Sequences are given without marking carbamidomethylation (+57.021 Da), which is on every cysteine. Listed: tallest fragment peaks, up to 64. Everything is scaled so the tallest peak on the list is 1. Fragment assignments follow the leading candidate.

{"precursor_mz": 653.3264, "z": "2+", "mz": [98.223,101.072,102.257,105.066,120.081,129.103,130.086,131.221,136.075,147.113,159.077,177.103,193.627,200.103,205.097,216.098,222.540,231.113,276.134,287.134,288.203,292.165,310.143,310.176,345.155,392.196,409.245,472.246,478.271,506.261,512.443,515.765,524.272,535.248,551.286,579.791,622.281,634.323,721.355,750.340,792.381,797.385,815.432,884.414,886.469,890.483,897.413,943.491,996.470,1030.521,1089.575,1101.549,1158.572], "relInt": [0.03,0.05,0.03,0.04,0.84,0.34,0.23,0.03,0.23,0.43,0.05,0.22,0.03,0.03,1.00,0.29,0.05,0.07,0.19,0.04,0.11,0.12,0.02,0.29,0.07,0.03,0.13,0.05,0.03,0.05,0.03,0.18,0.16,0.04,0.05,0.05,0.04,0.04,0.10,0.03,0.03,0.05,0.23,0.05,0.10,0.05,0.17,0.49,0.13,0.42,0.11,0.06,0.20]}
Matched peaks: 120.081 imm. F, 129.103 y1-H2O, 130.086 y1-NH3, 136.075 imm. Y, 147.113 y1, 159.077 int AS, 177.103 a2, 205.097 b2, 216.098 int GAS, 276.134 b3, 287.134 int ASGA, 292.165 y2-H2O, 310.176 y2, 345.155 b4-H2O, 409.245 y3, 472.246 y8^2+, 506.261 y4-H2O, 515.765 y9^2+, 524.272 y4, 551.286 y10^2+, 579.791 y11^2+, 815.432 y6, 886.469 y7, 897.413 b9, 943.491 y8, 996.470 b10, 1030.521 y9, 1101.549 y10, 1158.572 y11
Matches:
- FGASGAYKDVYK (0.99)
Error: -1.4 ppm
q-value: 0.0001

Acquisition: Species of origin: Verticillium dahliae JR2. Recorded for this sample: strain: JR2; material: mycelium; medium: potato dextrose medium; time: 72 h growth; extract: GFP-Trap affinity pull-down. Proteins were digested with trypsin. MS used: Q Exactive HF. Charge deconvolution was applied to those fragments whose charge was readable.